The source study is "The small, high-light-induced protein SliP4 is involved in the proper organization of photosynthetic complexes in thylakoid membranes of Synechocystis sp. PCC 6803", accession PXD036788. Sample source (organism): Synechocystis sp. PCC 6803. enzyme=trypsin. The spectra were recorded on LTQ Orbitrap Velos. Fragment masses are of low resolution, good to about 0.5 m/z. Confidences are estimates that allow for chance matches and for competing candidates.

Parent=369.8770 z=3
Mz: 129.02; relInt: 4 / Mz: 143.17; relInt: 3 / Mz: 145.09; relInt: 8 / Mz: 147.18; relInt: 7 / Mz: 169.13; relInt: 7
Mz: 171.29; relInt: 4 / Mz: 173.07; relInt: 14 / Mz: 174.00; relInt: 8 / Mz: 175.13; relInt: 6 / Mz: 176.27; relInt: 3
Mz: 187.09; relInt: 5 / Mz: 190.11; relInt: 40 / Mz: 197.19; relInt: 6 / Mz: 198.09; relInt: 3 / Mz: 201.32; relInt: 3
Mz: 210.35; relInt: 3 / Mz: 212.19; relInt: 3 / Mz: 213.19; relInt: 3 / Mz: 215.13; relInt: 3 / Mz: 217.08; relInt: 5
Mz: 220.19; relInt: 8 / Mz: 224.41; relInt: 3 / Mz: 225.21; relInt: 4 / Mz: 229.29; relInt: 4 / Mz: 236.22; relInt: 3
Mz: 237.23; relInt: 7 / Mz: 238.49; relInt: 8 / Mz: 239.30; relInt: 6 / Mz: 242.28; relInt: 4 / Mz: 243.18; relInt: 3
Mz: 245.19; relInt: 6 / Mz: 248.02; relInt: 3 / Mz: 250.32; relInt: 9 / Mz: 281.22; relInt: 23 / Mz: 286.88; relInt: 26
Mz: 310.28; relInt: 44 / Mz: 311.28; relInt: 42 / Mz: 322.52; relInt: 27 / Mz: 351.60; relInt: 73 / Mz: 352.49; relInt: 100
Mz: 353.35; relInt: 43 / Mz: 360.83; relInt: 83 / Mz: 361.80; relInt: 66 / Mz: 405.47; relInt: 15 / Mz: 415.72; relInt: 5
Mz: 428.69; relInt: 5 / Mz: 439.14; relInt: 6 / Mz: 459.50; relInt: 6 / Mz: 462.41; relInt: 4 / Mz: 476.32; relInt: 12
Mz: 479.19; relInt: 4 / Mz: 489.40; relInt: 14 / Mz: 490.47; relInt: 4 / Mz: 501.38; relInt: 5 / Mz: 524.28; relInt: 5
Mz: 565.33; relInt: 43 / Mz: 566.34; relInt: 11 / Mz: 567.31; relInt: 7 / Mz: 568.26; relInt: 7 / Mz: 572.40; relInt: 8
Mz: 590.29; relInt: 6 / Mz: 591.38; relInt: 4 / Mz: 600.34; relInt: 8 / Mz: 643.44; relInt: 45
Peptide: [Acetyl]-FTNVKSTIR, 70%
Precursor neutral mass: 1106.609 Da
Fragment assignments:
Mz: 129.02; relInt: 4; annotation: unassigned / Mz: 143.17; relInt: 3; annotation: unassigned / Mz: 145.09; relInt: 8; annotation: unassigned / Mz: 147.18; relInt: 7; annotation: unassigned / Mz: 169.13; relInt: 7; annotation: unassigned
Mz: 171.29; relInt: 4; annotation: unassigned / Mz: 173.07; relInt: 14; annotation: unassigned / Mz: 174.00; relInt: 8; annotation: unassigned / Mz: 175.13; relInt: 6; annotation: unassigned / Mz: 176.27; relInt: 3; annotation: unassigned
Mz: 187.09; relInt: 5; annotation: unassigned / Mz: 190.11; relInt: 40; annotation: b1 / Mz: 197.19; relInt: 6; annotation: unassigned / Mz: 198.09; relInt: 3; annotation: unassigned / Mz: 201.32; relInt: 3; annotation: unassigned
Mz: 210.35; relInt: 3; annotation: unassigned / Mz: 212.19; relInt: 3; annotation: unassigned / Mz: 213.19; relInt: 3; annotation: unassigned / Mz: 215.13; relInt: 3; annotation: unassigned / Mz: 217.08; relInt: 5; annotation: unassigned
Mz: 220.19; relInt: 8; annotation: unassigned / Mz: 224.41; relInt: 3; annotation: unassigned / Mz: 225.21; relInt: 4; annotation: unassigned / Mz: 229.29; relInt: 4; annotation: unassigned / Mz: 236.22; relInt: 3; annotation: unassigned
Mz: 237.23; relInt: 7; annotation: unassigned / Mz: 238.49; relInt: 8; annotation: unassigned / Mz: 239.30; relInt: 6; annotation: unassigned / Mz: 242.28; relInt: 4; annotation: unassigned / Mz: 243.18; relInt: 3; annotation: unassigned
Mz: 245.19; relInt: 6; annotation: unassigned / Mz: 248.02; relInt: 3; annotation: unassigned / Mz: 250.32; relInt: 9; annotation: unassigned / Mz: 281.22; relInt: 23; annotation: unassigned / Mz: 286.88; relInt: 26; annotation: unassigned
Mz: 310.28; relInt: 44; annotation: unassigned / Mz: 311.28; relInt: 42; annotation: unassigned / Mz: 322.52; relInt: 27; annotation: unassigned / Mz: 351.60; relInt: 73; annotation: unassigned / Mz: 352.49; relInt: 100; annotation: y6^2
Mz: 353.35; relInt: 43; annotation: unassigned / Mz: 360.83; relInt: 83; annotation: unassigned / Mz: 361.80; relInt: 66; annotation: unassigned / Mz: 405.47; relInt: 15; annotation: unassigned / Mz: 415.72; relInt: 5; annotation: unassigned
Mz: 428.69; relInt: 5; annotation: unassigned / Mz: 439.14; relInt: 6; annotation: unassigned / Mz: 459.50; relInt: 6; annotation: unassigned / Mz: 462.41; relInt: 4; annotation: unassigned / Mz: 476.32; relInt: 12; annotation: y4
Mz: 479.19; relInt: 4; annotation: unassigned / Mz: 489.40; relInt: 14; annotation: unassigned / Mz: 490.47; relInt: 4; annotation: unassigned / Mz: 501.38; relInt: 5; annotation: unassigned / Mz: 524.28; relInt: 5; annotation: unassigned
Mz: 565.33; relInt: 43; annotation: unassigned / Mz: 566.34; relInt: 11; annotation: unassigned / Mz: 567.31; relInt: 7; annotation: unassigned / Mz: 568.26; relInt: 7; annotation: unassigned / Mz: 572.40; relInt: 8; annotation: unassigned
Mz: 590.29; relInt: 6; annotation: unassigned / Mz: 591.38; relInt: 4; annotation: unassigned / Mz: 600.34; relInt: 8; annotation: unassigned / Mz: 643.44; relInt: 45; annotation: unassigned